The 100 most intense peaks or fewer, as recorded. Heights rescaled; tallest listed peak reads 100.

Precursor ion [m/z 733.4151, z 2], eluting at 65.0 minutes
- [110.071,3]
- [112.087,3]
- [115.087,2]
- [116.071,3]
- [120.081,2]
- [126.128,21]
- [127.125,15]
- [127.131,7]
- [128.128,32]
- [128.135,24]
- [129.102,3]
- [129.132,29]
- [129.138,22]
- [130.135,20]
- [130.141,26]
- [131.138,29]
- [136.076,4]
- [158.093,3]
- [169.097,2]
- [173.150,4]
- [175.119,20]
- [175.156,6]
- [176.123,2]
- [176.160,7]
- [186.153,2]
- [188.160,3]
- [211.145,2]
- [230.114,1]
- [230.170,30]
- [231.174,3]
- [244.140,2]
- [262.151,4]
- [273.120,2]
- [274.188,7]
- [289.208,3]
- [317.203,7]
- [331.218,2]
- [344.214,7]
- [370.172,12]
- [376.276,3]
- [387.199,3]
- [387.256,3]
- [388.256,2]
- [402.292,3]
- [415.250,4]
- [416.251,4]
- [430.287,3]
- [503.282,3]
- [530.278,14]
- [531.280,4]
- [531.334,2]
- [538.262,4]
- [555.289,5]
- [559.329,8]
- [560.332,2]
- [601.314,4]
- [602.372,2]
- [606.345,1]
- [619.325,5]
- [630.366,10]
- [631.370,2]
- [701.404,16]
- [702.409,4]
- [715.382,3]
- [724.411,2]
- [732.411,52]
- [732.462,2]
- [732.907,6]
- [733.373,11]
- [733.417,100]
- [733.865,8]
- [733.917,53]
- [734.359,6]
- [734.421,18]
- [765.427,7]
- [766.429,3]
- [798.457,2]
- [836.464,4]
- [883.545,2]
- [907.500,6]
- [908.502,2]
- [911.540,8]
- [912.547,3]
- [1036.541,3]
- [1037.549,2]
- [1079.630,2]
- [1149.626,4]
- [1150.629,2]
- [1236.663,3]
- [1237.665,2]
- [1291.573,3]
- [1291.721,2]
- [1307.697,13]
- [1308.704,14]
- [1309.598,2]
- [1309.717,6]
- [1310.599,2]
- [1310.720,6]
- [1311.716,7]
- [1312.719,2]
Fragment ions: {"175.119": "y_1", "387.199": "y_3", "555.289": "y_5", "765.427": "y_7", "836.464": "y_8", "907.500": "y_9", "1036.541": "y_10", "1149.626": "y_11", "317.203": "b_1", "430.287": "b_2", "559.329": "b_3", "630.366": "b_4", "701.404": "b_5", "798.457": "b_6", "911.540": "b_7", "1079.630": "b_9", "1291.721": "b_11", "158.093": "y_1-NH3", "273.120": "y_2-NH3", "370.172": "y_3-NH3", "538.262": "y_5-NH3", "289.208": "a_1", "402.292": "a_2", "531.334": "a_3", "602.372": "a_4", "883.545": "a_7", "724.411": "p-H2O++", "733.417": "p++", "112.087": "immonium R-NH3", "230.170": "whole tag", "126.128": "tag reporter", "127.125": "tag reporter", "127.131": "tag reporter", "128.128": "tag reporter", "128.135": "tag reporter", "129.132": "tag reporter", "129.138": "tag reporter", "130.135": "tag reporter", "130.141": "tag reporter", "131.138": "tag reporter", "176.123": "y_1 isotope", "231.174": "whole tag isotope", "560.332": "b_3 isotope", "631.370": "b_4 isotope", "702.409": "b_5 isotope", "733.917": "p++ isotope", "734.421": "p++ 2nd isotope", "766.429": "y_7 isotope", "908.502": "y_9 isotope", "912.547": "b_7 isotope", "1037.549": "y_10 isotope", "1150.629": "y_11 isotope"}
Matches:
  [TMT6plex]-SLEAAPLPAPDR	0.99
Mass error: +1.2 ppm
Explained intensity: 70%
Bonds covered: 9 of 11
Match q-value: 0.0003
Precursor neutral mass: 1464.816 Da
Stretches of unproven order: P8-A9, P10-D11

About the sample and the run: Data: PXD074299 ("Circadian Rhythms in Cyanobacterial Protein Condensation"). Biological source: Synechococcus elongatus PCC 7942 = FACHB-805. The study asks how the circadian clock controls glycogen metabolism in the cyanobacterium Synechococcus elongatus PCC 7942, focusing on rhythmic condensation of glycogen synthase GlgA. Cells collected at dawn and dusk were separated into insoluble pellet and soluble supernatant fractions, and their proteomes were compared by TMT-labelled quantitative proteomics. Sample details: strain: PCC 7942; time: dawn; extract: insoluble pellet fraction. Digestion was done with trypsin. MS/MS on Orbitrap Fusion Lumos, fragmentation by HCD.